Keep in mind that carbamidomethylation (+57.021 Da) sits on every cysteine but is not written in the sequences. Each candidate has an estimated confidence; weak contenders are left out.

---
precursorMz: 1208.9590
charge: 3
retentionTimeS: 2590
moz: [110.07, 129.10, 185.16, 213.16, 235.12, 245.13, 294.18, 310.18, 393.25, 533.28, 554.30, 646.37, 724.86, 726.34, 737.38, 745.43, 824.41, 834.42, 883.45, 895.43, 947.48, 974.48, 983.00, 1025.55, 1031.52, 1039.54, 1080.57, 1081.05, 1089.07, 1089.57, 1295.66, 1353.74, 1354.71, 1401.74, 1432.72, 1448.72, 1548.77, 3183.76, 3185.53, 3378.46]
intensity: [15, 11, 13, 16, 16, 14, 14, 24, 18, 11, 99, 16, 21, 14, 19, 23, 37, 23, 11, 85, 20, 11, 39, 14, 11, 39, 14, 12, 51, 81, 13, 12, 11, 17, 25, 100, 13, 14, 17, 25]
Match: VILCNHSPQVFHPHVQALVPPVVACVGDPFYK
Reliability: 0.90
Other possibilities: none close
PTMs: only the fixed ones | Elemental formula: C168H254N44O42S2 | Bond coverage: 13 of 31 | Protein: Cullin-associated NEDD8-dissociated protein 1 (CAND1, Q86VP6) | Protein positions: 503-534 | Observed mass: 3623.855 Da | Residues the ladder does not order: V1-I2, L3-H6, P8-F11, P13-V15, P20-V26, G27-D28, P29-F30, Y31-K32
Ions assigned: 310.18 = y2; 554.30 = y4; 726.34 = y6; 1448.72 = y13; 724.86 = y13 2+; 213.16 = b2; 737.38 = b6; 824.41 = b7; 1295.66 = b11; 1432.72 = b12; 883.45 = b15 2+; 947.48 = b16 2+; 983.00 = b17 2+; 1039.54 = b18 2+; 1089.07 = b19 2+; 129.10 = y1-H2O; 974.48 = b17-NH3 2+; 1080.57 = b19-NH3 2+; 185.16 = a2; 235.12 = int. HP; 245.13 = int. PF; 294.18 = int. VPP; 393.25 = int. VPPV; 533.28 = int. PHVQA; 646.37 = int. PHVQAL; 110.07 = imm(H); 1089.57 = b19 2+ 13C

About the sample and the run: Organism of origin: Homo sapiens. The sample: run type: fraction series; strain: HCCLM3; material: cells; health: hepatocellular carcinoma; method: Q Exactive, data-dependent LC-MS/MS. The data were collected using HCD fragmentation.